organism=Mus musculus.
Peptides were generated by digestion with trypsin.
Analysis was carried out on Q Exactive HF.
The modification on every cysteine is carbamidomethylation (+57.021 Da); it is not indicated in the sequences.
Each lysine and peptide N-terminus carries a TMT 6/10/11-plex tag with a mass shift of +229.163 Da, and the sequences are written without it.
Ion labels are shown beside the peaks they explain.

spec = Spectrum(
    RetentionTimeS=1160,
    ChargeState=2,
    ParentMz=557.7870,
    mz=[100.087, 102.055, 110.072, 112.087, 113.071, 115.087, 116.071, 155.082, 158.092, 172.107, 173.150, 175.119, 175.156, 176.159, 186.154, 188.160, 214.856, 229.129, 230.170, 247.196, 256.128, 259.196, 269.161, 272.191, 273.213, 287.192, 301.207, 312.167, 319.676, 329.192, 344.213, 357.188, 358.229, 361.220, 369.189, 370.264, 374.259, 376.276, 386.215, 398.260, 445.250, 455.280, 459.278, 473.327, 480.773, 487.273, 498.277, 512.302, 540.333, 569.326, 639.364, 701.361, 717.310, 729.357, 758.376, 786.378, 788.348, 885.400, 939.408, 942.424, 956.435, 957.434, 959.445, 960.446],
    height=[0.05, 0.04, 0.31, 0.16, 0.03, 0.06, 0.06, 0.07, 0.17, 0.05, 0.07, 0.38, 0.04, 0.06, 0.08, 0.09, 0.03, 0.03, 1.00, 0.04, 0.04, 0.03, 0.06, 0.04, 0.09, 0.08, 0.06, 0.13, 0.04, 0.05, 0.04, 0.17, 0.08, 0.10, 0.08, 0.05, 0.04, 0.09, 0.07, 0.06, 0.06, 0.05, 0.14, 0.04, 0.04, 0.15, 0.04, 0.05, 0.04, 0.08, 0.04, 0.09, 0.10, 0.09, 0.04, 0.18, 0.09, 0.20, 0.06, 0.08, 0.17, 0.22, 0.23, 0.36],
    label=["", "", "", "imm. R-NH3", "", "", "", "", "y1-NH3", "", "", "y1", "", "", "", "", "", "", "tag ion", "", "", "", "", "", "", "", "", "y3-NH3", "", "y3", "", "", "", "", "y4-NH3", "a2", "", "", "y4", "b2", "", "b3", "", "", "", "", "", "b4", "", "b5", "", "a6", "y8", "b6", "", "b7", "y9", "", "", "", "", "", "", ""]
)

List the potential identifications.
PAGGGCGPGR [confident]

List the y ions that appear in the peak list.
y1, y3, y4, y8 and y9.

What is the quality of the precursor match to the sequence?
The deviation from the calculated m/z of 557.7849 is +3.8 ppm.

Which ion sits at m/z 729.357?
Ion: b6. m/z: 729.357. Corresponds to the first 6 residues (PAGGGC), charge 1+.